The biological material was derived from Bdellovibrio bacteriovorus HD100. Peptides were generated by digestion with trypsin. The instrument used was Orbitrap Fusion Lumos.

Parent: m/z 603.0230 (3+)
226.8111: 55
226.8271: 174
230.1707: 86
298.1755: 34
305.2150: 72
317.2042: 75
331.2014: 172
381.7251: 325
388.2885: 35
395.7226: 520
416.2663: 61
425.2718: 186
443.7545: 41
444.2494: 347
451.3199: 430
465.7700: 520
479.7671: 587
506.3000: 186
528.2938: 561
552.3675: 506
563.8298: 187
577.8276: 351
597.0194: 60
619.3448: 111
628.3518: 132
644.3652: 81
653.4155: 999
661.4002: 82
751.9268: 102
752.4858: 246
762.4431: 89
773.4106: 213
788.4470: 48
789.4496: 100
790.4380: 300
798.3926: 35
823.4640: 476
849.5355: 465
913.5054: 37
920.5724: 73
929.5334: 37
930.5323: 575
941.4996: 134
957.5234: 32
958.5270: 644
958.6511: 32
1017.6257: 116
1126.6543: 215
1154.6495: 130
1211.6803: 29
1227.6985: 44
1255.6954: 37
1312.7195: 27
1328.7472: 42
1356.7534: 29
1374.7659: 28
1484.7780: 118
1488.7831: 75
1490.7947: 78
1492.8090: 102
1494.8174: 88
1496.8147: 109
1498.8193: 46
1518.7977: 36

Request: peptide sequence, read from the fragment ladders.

Given a precursor m/z of 603.0230 and a charge of 3+, the neutral mass equals 1806.047 Da.

The y series is read from the C-terminus and starts from water plus a proton (19.018):
y1 451.3199: +432.3021 = K(+304.21)
y2 552.3675: +101.0476 = T
y3 653.4155: +101.0480 = T
y4 752.4858: +99.0703 = V
y5 849.5355: +97.0497 = P
y6 920.5724: +71.0369 = A
y7 1017.6257: +97.0533 = P
Taking the last y ion from MH+ leaves 789.43 = a gap that this step does not resolve

b series, N-terminal residue first, counted from a proton (1.007):
b(n) 661.4002: +660.3929 = a gap that this step does not resolve
b(n) 790.4380: +129.0378 = E
b(n) 958.5270: +168.0890 = a gap, perhaps A + P
b(n) 1154.6495: +196.1225 = a gap, perhaps P + V
b(n) 1255.6954: +101.0459 = T
b(n) 1356.7534: +101.0580 = T
MH+ less water exceeds the last b ion by 432.29, corresponding to K(+304.21)

Putting the steps together: (660.3929 Da)EPAPVTTK(tmtpro). This is not a full sequence.

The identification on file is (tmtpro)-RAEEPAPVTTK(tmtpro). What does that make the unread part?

- (tmtpro)-RAE: calculated 660.388, observed 660.3929
Total: 1806.050 Da calculated, 1806.047 Da from the precursor.

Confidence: 99%
Assigned peaks: int. PVT (298.1755) | cleaved tag (305.2150) | b3 2+ (331.2014) | b4 2+ (395.7226) | y5-H2O 2+ (416.2663) | y5 2+ (425.2718) | b5 2+ (444.2494) | y1 (451.3199) | b6 2+ (479.7671) | b7 2+ (528.2938) | y2 (552.3675) | b8 2+ (577.8276) | p-H2O 3+ (597.0194) | b9-H2O 2+ (619.3448) | b9 2+ (628.3518) | b3-NH3 (644.3652) | y3 (653.4155) | b3 (661.4002) | y4 (752.4858) | a4 (762.4431) | b4-NH3 (773.4106) | b4 (790.4380) | y5 (849.5355) | y6 (920.5724) | a6 (930.5323) | b6-NH3 (941.4996) | b6 (958.5270) | y7 (1017.6257) | a8 (1126.6543) | b8 (1154.6495) | a9 (1227.6985) | b9 (1255.6954) | y10-H2O (1328.7472) | b10 (1356.7534)